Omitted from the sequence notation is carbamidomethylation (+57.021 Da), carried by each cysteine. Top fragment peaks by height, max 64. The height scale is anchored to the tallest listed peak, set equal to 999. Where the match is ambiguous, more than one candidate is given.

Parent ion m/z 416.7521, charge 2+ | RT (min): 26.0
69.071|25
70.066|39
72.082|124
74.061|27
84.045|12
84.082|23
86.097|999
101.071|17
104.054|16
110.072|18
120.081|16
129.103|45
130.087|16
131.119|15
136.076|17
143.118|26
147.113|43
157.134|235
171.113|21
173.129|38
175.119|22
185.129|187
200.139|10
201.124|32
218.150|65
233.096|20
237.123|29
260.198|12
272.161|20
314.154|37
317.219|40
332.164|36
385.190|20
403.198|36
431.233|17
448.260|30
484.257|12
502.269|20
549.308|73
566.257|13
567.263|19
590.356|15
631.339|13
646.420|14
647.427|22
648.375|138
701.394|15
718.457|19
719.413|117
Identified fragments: 147.113 is y(1)+ +K, 218.150 is y(2)+ +A, 317.219 is y(3)+ +V, 448.260 is y(4)+ +M, 549.308 is y(5)+ +T, 648.375 is y(6)+ +V, 719.413 is y(7)+ +A, 185.129 is b(2)+ +IA, 129.103 is y(1)-H2O+, 130.087 is y(1)-NH3+, 200.139 is y(2)-H2O+, 201.124 is y(2)-NH3+, 431.233 is y(4)-NH3+, 157.134 is a(2)+, 143.118 is internal AV-CO, 171.113 is internal AV, 233.096 is internal TM, 272.161 is internal AVT, 314.154 is internal VTM-H2O, 332.164 is internal VTM, 403.198 is internal AVTM, 72.082 is Imm-V, 74.061 is Imm-T, 84.082 is Imm-K-NH3, 86.097 is Imm-L/I, 104.054 is Imm-M
First choice: IAVTMVAK (firm)
Molecular formula: C37H69N9O10S
Calculated mass: 831.4888 Da
Precursor mass error: +1.0 ppm
Bonds covered: 7 of 7
From protein: Type II toxin-antitoxin system RelB/DinJ family antitoxin (GPY51_09405, A0A6L9JMS9)
Precursor neutral mass: 831.490 Da

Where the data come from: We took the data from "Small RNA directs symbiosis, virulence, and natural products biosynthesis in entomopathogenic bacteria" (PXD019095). The origin of the sample is Photorhabdus laumondii. Protease: trypsin. The instrument in this experiment was Q Exactive.